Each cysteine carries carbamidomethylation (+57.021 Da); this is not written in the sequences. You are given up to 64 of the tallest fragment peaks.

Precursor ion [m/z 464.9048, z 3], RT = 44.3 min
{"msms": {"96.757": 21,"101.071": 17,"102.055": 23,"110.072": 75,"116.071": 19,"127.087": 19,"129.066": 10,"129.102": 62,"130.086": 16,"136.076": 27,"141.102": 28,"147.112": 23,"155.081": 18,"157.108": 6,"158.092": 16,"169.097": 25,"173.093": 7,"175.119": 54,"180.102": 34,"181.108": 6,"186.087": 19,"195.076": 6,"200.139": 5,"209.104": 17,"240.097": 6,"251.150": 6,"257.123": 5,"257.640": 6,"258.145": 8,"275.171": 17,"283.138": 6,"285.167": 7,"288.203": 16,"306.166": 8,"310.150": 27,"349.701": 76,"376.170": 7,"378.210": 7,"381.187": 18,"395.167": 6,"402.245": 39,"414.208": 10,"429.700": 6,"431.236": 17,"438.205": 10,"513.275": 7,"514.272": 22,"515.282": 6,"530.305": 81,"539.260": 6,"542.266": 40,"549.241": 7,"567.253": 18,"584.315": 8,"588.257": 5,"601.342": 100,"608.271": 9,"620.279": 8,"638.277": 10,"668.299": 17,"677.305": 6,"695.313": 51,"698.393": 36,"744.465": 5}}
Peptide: TAHAGEAGPAQNIR, 99%
Chemical formula: C57H93N21O20 | Calculated mass: 1391.6906 Da | Explained intensity: 64% | Backbone bonds with an ion: 12 of 13 | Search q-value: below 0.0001 | Protein: adenosine deaminase (TRIADDRAFT_61081, B3S9Z6) | Position in protein: 279-292 | Neutral mass: 1391.693 Da | Order not fixed by the main ion series: T1-A2
Matched peaks: imm. Q (101.071), imm. E (102.055), imm. H (110.072), int. AG (129.066), int. PA-CO (141.102), b2-H2O (155.081), y1-H2O (157.108), y1-NH3 (158.092), int. PA (169.097), b2 (173.093), y1 (175.119), int. AH-CO (181.108), int. AH (209.104), y2 (288.203), b3 (310.150), y6²⁺ (349.701), y7²⁺ (378.210), b4 (381.187), int. HAGE (395.167), y3 (402.245), b5 (438.205), y4-NH3 (513.275), y4 (530.305), a6 (539.260), b6-H2O (549.241), b6 (567.253), y5-NH3 (584.315), y5 (601.342), b7-H2O (620.279), b8-H2O (677.305), b8 (695.313), y6 (698.393)

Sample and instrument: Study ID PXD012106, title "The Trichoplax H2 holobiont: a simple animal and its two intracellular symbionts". Species: Trichoplax sp. H2. Sample conditions: material: whole animals. Cleavage enzyme: trypsin. Fragment spectra were generated by HCD and measured on Q Exactive.